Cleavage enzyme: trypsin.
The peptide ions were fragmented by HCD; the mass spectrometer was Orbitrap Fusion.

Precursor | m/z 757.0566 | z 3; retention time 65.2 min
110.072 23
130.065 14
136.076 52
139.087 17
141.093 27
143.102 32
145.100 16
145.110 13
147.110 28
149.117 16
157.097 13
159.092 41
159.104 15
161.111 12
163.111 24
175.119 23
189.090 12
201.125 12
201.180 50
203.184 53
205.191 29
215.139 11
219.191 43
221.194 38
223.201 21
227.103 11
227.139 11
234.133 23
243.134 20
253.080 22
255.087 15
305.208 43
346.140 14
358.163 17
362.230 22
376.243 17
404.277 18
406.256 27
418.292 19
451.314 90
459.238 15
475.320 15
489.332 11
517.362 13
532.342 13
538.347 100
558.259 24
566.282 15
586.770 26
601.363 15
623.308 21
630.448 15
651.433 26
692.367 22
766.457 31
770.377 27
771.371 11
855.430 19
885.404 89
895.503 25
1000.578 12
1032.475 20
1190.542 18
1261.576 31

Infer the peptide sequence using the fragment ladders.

The precursor ion at m/z 757.0566 carries charge 3+, so its neutral mass is 2268.148 Da.

y series, read from the C-terminus, starting from water plus a proton (19.018):
y1 451.314: +432.296 = K(+304.21)
y2 538.347: +87.033 = S
y3 651.433: +113.086 = L/I
y4 766.457: +115.024 = D
y5 895.503: +129.046 = E
Remaining mass between the last y ion and MH+: 1373.65 = a gap, not read here

For the b series, read from the N-terminus and start from a proton (1.007):
b1 406.256: +405.249 = T with the terminal +304.21
b2 566.282: +160.026 = C(+57.02)
b3 623.308: +57.026 = G
b4 770.377: +147.069 = F
b5 885.404: +115.027 = D
b6 1032.475: +147.071 = F
b8 1190.542: +158.067 = possibly A + S, or G + T
b9 1261.576: +71.034 = A

Between the cleavages of b 1261.576 and y 895.503, by the precursor mass: 113.08 = L/I

The steps fix [iTRAQ8plex]-TC[Carbamidomethyl]GFDF<gap 158.067>ALEDLSK[iTRAQ8plex], where a mass stands for residues that they leave open. L is written for L/I.

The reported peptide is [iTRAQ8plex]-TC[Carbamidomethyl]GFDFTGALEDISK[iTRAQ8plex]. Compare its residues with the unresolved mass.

158.067 = TG (calculated 158.069)
Its calculated mass is 2268.156 Da, and the precursor gives 2268.148.

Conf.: confident, 99%
Annotated peaks:
451.314	y1
538.347	y2
651.433	y3
766.457	y4
895.503	y5
406.256	b1
566.282	b2
623.308	b3
770.377	b4
885.404	b5
1032.475	b6
1190.542	b8
1261.576	b9